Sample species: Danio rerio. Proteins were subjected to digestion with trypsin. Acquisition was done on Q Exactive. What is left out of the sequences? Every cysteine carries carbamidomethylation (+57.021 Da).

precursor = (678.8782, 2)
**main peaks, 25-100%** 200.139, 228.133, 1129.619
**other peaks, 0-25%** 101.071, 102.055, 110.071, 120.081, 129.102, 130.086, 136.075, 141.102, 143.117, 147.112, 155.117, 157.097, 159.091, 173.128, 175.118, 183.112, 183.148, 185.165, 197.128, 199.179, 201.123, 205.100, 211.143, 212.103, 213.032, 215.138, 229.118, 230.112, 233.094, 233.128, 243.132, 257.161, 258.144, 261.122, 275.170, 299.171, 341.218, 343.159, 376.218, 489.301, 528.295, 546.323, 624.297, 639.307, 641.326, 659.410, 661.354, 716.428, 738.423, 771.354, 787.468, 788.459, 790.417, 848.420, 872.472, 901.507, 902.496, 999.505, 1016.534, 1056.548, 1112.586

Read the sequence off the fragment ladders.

The precursor is at m/z 678.8782, its charge is 2+, and its neutral mass is 1355.742 Da.

y ladder as read from the C-terminus, with water plus a proton (19.018) as the base:
y1 147.112: +128.094 = K
y2 275.170: +128.058 = Q
y3 376.218: +101.048 = T
y4 489.301: +113.083 = L/I
y5 546.323: +57.022 = G
y6 659.410: +113.087 = L/I
y7 716.428: +57.018 = G
y8 787.468: +71.040 = A
y9 901.507: +114.039 = N
y10 1016.534: +115.027 = D
y11 1129.619: +113.085 = L/I
From the last y ion to the intact peptide (MH+): 227.13 = a mass that would fit A + R, or L/I + N, or Q + V

The b ladder begins at 1.007 (a proton) and is read from the N-terminus:
b2 228.133: +227.126 = a mass that would fit A + R, or L/I + N, or Q + V
b3 341.218: +113.085 = L/I
b? 641.326: +300.108 = a mass that would fit H + Y, or N + W

These singly charged ions give only part of the sequence: <gap 227.126>LDNAGLGLTQK. L is written for L/I.

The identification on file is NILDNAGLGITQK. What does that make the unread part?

The gap of 227.126 is NI, calculated 227.127.
Its calculated mass is 1355.741 Da, and the precursor gives 1355.742.

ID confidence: 0.99
Fragment assignments: 147.112 (y1), 275.170 (y2), 376.218 (y3), 489.301 (y4), 546.323 (y5), 659.410 (y6), 716.428 (y7), 787.468 (y8), 901.507 (y9), 1016.534 (y10), 1129.619 (y11), 228.133 (b2), 341.218 (b3), 641.326 (b6), 129.102 (y1-H2O), 130.086 (y1-NH3), 257.161 (y2-H2O), 258.144 (y2-NH3), 999.505 (y10-NH3), 1112.586 (y11-NH3), 624.297 (b6-NH3), 200.139 (a2), 197.128 (IT-H2O internal), 201.123 (LD-CO internal), 212.103 (TQ-H2O internal), 215.138 (IT internal), 229.118 (LD internal), 230.112 (TQ internal), 299.171 (AGLG internal), 343.159 (LDN internal), 101.071 (immonium Q)